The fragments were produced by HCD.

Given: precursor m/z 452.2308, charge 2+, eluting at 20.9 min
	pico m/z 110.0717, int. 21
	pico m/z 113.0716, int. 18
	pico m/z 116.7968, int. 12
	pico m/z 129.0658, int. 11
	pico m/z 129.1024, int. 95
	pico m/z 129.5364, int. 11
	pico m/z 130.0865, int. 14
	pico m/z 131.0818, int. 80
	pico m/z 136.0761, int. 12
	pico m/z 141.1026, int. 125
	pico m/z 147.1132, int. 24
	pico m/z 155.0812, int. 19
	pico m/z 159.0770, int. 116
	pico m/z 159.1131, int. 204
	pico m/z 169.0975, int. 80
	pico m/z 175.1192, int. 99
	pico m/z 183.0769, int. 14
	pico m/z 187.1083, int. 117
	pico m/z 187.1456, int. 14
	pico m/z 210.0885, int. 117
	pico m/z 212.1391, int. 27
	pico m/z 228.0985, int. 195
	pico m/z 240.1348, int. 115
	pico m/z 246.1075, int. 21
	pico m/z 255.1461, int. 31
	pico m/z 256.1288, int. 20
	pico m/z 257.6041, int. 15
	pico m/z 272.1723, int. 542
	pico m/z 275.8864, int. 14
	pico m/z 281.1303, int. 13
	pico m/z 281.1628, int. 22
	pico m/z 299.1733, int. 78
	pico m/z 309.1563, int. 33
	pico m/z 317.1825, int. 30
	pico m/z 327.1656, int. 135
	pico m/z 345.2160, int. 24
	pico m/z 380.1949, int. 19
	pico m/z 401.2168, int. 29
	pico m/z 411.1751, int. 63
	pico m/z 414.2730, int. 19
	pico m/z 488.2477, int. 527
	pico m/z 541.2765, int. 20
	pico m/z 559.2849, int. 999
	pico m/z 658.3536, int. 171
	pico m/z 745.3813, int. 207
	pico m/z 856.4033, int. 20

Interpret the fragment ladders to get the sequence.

Precursor at m/z 452.2308 and 2+, hence neutral mass 902.447 Da.

y ladder as read from the C-terminus, with water plus a proton (19.018) as the base:
y1 175.1192: +156.1014 = R
y2 272.1723: +97.0531 = P
y3 401.2168: +129.0445 = E
y4 488.2477: +87.0309 = S
y5 559.2849: +71.0372 = A
y6 658.3536: +99.0687 = V
y7 745.3813: +87.0277 = S
Final y -> MH+: 158.07 = tentatively A + S, or G + T, order unknown

Reading from the N-terminal end, the b series starts at a proton (1.007):
b2 159.0770: +158.0697 = tentatively A + S, or G + T, order unknown
b3 246.1075: +87.0305 = S

From these steps alone: [158.0697 Da]SVASEPR.

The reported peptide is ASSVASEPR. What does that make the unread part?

AS weighs 158.069, for the gap of 158.0697.
Total: 902.446 Da calculated, 902.447 Da from the precursor.

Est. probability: 99%
Peak assignments:
- 175.1192: y1
- 272.1723: y2
- 401.2168: y3
- 488.2477: y4
- 559.2849: y5
- 658.3536: y6
- 745.3813: y7
- 159.0770: b2
- 246.1075: b3
- 255.1461: y2-NH3
- 541.2765: y5-H2O
- 228.0985: b3-H2O
- 327.1656: b4-H2O
- 131.0818: a2
- 159.1131: int(SV-CO)
- 169.0975: int(SV-H2O)
- 187.1083: int(SV)